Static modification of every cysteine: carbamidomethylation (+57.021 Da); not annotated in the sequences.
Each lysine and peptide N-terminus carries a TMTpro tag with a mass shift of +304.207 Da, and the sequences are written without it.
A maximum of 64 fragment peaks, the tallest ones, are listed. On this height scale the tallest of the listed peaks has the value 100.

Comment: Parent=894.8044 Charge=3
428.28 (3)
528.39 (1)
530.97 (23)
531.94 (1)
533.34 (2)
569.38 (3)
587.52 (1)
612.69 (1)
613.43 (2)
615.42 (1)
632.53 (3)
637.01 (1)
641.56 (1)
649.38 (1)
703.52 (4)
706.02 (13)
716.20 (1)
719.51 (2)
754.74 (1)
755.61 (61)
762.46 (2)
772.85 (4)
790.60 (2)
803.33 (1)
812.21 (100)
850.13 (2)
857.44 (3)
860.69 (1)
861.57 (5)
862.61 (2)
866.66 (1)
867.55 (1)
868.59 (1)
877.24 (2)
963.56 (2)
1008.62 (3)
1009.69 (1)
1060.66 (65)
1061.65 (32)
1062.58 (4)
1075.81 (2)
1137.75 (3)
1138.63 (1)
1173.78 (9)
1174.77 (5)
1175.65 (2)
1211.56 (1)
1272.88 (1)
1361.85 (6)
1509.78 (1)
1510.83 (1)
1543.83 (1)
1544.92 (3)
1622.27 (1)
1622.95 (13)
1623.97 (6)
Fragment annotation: 703.52 -> y(7), 1060.66 -> y(10) +PPY, 530.97 -> y(10)++, 1173.78 -> y(11) +L, 861.57 -> b(6), 1008.62 -> b(7) +F, 1137.75 -> b(8) +E, 569.38 -> b(8)++, 706.02 -> b(11)++ +SGE, 755.61 -> b(12)++ +V, 1622.95 -> b(13) +L, 812.21 -> b(13)++, 428.28 -> y(4)-H2O, 862.61 -> b(6) M+1, 1009.69 -> b(7) M+1, 1061.65 -> y(10) M+1, 1138.63 -> b(8) M+1, 1174.77 -> y(11) M+1, 1623.97 -> b(13) M+1
What it could be:
  EDLAAGFESGEVLPPYGISIASR | probable
Chemical formula: C114[13C]7H189N27[15N]2O39
Error: +1.5 ppm
Intensity explained: 84%
Backbone bonds with an ion: 7 of 22
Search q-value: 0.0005
Taxon: Streptomyces venezuelae
Residues whose order the peaks leave open: E1-G6, S9-E11, P14-Y16, G17-R23

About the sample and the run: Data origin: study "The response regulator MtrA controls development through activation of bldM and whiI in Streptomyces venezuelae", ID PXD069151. This one is from Streptomyces venezuelae. Sample conditions: strain: NRRL B-65442; material: mycelium from agar colonies; time: 5 days; mixed channels: wild type and mtrA deletion, each on MYM agar and R2YE agar; genome: NZ_CP018074.1. Digestion protease: trypsin. MS instrument: Orbitrap Eclipse | fragmentation: CID. The fragment scans are low resolution (about ±0.5 m/z).